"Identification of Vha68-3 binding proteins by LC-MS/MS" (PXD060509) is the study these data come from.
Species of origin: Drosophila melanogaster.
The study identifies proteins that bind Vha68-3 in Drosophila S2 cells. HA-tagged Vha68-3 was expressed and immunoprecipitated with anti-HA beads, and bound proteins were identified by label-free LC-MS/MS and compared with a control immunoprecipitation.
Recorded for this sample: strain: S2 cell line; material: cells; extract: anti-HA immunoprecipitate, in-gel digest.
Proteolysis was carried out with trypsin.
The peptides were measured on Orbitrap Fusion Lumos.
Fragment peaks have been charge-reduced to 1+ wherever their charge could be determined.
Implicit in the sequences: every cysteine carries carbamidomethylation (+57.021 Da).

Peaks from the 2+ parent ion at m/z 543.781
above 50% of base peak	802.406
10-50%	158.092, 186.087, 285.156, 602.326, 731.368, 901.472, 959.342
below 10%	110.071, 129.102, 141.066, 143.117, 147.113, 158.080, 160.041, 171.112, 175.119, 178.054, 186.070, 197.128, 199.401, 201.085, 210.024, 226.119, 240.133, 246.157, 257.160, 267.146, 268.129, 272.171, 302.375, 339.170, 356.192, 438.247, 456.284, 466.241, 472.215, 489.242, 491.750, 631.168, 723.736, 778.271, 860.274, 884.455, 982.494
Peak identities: int AV-CO (143.117), a2 (158.092), int AV (171.112), y1 (175.119), b2 (186.087), int AE (201.085), y2 (246.157), a3 (257.160), b3-H2O (267.146), b3-NH3 (268.129), b3 (285.156), b4-NH3 (339.170), b4 (356.192), y4-NH3 (472.215), y4 (489.242), y5 (602.326), y6 (731.368), y7 (802.406), y8-NH3 (884.455), y8 (901.472)
Call: NAVAEINEAR
Probability: 99%
Modifications: none; Calculated mass: 1085.5465 Da; Intensity explained: 77%; Backbone bonds with an ion: 7 of 9; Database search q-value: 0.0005; Protein match: RH42690p (Dmel\CG3198, Q9W3X8); Position in protein: 314-323; Taxon: Drosophila melanogaster; Stretches of unproven order: N1-A2, N7-E8